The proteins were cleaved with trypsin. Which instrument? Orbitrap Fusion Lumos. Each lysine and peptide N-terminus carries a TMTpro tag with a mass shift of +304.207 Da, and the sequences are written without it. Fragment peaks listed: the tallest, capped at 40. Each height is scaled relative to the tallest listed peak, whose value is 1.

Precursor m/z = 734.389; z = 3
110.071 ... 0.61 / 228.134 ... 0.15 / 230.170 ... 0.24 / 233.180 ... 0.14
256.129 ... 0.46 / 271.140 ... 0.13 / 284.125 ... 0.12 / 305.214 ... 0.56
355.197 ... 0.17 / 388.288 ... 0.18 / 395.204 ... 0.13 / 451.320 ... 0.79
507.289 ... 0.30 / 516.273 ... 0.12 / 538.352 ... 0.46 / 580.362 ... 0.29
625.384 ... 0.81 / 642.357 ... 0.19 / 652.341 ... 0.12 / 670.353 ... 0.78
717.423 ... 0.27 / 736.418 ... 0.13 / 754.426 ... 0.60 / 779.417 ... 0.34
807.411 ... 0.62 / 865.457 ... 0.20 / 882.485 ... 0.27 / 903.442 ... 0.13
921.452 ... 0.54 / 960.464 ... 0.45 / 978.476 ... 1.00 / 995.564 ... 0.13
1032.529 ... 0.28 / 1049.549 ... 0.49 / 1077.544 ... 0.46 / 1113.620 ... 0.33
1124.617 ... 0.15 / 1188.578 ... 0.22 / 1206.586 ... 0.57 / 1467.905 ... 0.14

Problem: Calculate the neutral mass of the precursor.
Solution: 2200.145 Da [(m/z − 1.00728) × 3].

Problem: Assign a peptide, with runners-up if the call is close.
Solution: W(ox)YHNGVELQESSK (90%)

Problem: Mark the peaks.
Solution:
451.32 → y1
538.35 → y2
625.38 → y3
754.43 → y4
882.49 → y5
995.56 → y6
1124.62 → y7
507.29 → b1
670.35 → b2
807.41 → b3
921.45 → b4
978.48 → b5
1077.54 → b6
1206.59 → b7
736.42 → y4-H2O
865.46 → y5-NH3
652.34 → b2-H2O
395.20 → b3-H2O(2+)
903.44 → b4-H2O
960.46 → b5-H2O
1188.58 → b7-H2O
642.36 → a2
779.42 → a3
1049.55 → a6
271.14 → int. NGV
110.07 → imm. H
305.21 → cleaved tag

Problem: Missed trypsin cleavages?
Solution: None present.